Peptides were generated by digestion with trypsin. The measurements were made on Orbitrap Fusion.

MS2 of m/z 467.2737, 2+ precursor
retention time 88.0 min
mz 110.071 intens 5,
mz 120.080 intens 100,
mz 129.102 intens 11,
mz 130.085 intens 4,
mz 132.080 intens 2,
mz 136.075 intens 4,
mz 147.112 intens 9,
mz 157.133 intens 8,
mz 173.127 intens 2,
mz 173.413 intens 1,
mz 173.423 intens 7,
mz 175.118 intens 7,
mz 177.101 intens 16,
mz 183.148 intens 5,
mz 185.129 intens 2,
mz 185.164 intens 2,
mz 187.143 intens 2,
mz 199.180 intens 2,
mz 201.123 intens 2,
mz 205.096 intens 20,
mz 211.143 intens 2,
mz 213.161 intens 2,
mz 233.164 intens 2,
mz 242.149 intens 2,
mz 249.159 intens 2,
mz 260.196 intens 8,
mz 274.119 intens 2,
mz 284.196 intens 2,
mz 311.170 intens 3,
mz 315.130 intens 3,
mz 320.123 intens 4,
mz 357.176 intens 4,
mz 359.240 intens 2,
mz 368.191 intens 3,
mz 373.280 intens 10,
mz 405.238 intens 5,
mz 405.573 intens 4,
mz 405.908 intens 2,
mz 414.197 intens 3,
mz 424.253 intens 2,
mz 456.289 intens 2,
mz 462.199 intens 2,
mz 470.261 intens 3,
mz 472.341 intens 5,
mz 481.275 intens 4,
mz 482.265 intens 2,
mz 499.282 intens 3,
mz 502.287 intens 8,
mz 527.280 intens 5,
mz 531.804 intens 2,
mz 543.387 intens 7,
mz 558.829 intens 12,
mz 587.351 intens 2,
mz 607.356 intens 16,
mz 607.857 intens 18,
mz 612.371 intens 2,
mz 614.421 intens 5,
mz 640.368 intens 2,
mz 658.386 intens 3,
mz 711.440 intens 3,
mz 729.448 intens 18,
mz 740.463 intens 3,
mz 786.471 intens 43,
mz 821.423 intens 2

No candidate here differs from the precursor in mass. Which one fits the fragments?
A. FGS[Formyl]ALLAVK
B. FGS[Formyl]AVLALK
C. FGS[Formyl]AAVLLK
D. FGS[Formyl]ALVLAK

Candidate C.

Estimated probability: 90%
Ions assigned: 120.080 Imm-F | 129.102 y1-H2O | 130.085 y1-NH3 | 147.112 y1 | 177.101 a2 | 185.164 internal VL-CO | 205.096 b2 | 213.161 internal VL | 242.149 internal AAV | 260.196 y2 | 284.196 internal AVL | 315.130 internal GS[Formyl]AA | 320.123 b3 | 357.176 internal S[Formyl]AAV | 373.280 y3 | 462.199 b5 | 543.387 y5 | 614.421 y6 | 711.440 y7-H2O | 729.448 y7 | 786.471 y8